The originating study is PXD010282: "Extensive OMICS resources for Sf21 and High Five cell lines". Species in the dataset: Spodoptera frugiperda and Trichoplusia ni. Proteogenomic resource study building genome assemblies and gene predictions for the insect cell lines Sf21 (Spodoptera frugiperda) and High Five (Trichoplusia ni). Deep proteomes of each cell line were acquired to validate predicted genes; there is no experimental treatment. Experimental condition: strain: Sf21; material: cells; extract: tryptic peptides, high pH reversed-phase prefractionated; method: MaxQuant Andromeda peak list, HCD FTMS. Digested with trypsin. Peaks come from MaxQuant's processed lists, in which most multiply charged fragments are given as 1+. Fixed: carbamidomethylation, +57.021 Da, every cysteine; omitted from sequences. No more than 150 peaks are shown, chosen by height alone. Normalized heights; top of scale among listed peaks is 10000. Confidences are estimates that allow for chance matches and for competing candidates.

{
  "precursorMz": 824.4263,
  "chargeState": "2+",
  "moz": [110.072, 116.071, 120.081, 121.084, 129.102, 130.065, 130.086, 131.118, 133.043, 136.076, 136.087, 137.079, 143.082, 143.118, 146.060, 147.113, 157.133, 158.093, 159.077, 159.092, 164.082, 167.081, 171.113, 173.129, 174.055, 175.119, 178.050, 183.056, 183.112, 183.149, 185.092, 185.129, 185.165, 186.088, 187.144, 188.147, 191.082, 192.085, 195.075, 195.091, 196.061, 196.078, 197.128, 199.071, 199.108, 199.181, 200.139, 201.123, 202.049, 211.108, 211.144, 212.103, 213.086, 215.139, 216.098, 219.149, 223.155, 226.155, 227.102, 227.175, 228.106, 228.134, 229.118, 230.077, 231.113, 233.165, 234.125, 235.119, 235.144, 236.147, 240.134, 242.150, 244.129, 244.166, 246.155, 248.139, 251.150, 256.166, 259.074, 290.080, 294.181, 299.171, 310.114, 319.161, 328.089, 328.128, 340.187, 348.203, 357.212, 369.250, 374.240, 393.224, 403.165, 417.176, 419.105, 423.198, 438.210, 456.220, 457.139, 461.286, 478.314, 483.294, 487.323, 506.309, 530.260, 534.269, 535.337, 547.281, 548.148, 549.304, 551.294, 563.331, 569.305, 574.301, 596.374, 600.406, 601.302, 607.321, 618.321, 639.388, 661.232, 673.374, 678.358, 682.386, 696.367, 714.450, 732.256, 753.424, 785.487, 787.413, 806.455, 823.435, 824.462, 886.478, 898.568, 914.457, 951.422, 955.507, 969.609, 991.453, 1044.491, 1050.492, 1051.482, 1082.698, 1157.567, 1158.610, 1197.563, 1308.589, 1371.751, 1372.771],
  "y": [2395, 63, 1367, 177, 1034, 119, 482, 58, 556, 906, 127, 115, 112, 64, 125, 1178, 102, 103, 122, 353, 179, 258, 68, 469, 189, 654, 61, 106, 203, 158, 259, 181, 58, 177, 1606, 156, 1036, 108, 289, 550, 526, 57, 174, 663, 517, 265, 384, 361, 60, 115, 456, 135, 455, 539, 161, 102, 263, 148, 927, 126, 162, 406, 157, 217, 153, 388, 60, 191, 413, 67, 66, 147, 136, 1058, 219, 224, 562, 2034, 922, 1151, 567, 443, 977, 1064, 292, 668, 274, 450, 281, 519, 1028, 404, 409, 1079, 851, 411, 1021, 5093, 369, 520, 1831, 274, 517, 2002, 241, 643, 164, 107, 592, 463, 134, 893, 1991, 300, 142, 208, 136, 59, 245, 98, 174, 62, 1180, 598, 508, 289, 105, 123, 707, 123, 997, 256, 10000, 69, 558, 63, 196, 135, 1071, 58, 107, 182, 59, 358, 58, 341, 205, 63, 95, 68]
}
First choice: EM[+15.9949]CEIALANLINLK
Reliability: fairly high, 90%
Mods: oxidation on M2 | Theoretical neutral mass: 1646.8372 Da | Mass error: +0.5 ppm | Explained intensity: 14% | Bonds covered: 9 of 13 | Neutral mass: 1646.838 Da
Matched peaks:
147.11	y1
374.24	y3
487.32	y4
600.41	y5
714.45	y6
785.49	y7
898.57	y8
969.61	y9
1082.70	y10
129.10	y1-H2O
130.09	y1-NH3
357.21	y3-NH3
213.09	b2-CH4SO
259.07	b2-H2O
419.11	b3-H2O
548.15	b4-H2O
661.23	b5-H2O
133.04	imm C(cam)